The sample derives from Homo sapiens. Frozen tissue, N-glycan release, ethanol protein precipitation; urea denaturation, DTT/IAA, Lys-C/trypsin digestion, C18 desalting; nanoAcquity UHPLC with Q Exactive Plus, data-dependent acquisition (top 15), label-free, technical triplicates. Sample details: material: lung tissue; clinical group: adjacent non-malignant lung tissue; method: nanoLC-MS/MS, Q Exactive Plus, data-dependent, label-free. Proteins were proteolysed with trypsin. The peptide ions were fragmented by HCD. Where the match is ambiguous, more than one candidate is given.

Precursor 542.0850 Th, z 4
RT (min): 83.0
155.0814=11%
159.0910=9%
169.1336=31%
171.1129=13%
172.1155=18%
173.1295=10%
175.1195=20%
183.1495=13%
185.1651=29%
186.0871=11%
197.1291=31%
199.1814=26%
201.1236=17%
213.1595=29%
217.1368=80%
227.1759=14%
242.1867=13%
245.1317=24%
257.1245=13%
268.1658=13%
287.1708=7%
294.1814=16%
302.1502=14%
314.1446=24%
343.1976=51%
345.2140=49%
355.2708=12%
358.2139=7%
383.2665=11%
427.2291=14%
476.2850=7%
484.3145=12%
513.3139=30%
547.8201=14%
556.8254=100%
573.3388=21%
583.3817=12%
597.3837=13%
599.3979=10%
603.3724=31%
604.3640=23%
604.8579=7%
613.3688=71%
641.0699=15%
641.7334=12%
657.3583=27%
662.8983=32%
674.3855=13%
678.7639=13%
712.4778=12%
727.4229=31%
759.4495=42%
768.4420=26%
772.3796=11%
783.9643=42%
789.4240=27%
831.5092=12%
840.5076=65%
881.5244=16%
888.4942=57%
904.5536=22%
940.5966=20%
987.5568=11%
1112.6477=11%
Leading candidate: MLIKLLEVLSGERLPKPTK, probability 99%
Modified residues: none
Molecular formula: C99H177N25O26S
Calculated monoisotopic mass: 2164.3017 Da
Precursor error: +4.2 ppm
Cleavages seen: 11 of 18
Protein match: Spectrin beta chain, non-erythrocytic 1 (SPTBN1, Q01082)
Taxon: Homo sapiens
Residues the ladder does not order: G11-K16, P17-K19
Marked peaks: 345.2140 [y3], 513.3139 [y9^2+], 1112.6477 [y10], 556.8254 [y10^2+], 613.3688 [y11^2+], 662.8983 [y12^2+], 727.4229 [y13^2+], 783.9643 [y14^2+], 840.5076 [y15^2+], 904.5536 [y16^2+], 603.3724 [y16^3+], 641.0699 [y17^3+], 678.7639 [y18^3+], 245.1317 [b2], 358.2139 [b3], 599.3979 [b5], 712.4778 [b6], 940.5966 [b8], 476.2850 [y8-17^2+], 547.8201 [y10-18^2+], 604.3640 [y11-18^2+], 604.8579 [y11-17^2+], 831.5092 [y15-18^2+], 217.1368 [a2], 173.1295 [internal-LS-28], 185.1651 [internal-VL-28], 199.1814 [internal-LI-28], 201.1236 [internal-LS], 213.1595 [internal-VL], 227.1759 [internal-LI], 242.1867 [internal-IK], 355.2708 [internal-LIK], 484.3145 [internal-KLLE]